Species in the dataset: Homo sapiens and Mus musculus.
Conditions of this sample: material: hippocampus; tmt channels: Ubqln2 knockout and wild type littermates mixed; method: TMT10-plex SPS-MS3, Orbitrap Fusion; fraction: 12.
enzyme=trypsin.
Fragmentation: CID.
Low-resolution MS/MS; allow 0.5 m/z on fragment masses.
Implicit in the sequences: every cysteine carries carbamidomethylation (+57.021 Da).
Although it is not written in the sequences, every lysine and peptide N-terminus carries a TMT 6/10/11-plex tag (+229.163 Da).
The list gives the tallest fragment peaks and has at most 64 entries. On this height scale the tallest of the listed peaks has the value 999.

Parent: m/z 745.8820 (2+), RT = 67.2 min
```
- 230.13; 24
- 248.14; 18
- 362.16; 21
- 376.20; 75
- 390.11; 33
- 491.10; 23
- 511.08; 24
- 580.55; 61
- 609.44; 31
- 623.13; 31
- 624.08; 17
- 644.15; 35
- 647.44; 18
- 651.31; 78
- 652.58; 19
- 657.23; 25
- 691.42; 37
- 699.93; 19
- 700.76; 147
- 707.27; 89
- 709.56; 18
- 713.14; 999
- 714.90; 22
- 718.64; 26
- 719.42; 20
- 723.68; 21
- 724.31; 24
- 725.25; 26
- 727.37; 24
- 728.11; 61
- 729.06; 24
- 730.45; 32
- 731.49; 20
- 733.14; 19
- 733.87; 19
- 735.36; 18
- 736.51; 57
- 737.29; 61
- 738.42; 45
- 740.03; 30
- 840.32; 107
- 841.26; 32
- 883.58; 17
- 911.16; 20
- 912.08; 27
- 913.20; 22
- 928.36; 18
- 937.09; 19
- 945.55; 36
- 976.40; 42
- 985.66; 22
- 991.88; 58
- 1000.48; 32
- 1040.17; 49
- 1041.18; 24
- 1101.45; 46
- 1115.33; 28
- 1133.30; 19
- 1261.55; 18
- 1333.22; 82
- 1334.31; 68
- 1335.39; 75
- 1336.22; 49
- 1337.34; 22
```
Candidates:
* CTCPYGFK: 0.95
Modified residues: only the fixed ones
Calculated monoisotopic mass: 1489.7463 Da
Mass error: +2.1 ppm
Matched intensity: 15%
Bonds covered: 4 of 7
Precursor neutral mass: 1489.749 Da
Annotated peaks:
y5: 840.32
b3: 651.31
y1: 376.20
y7: 1101.45
b1: 390.11
y5 M+1: 841.26
y6: 1000.48
a3: 623.13
b7: 1115.33
b2: 491.10
a1: 362.16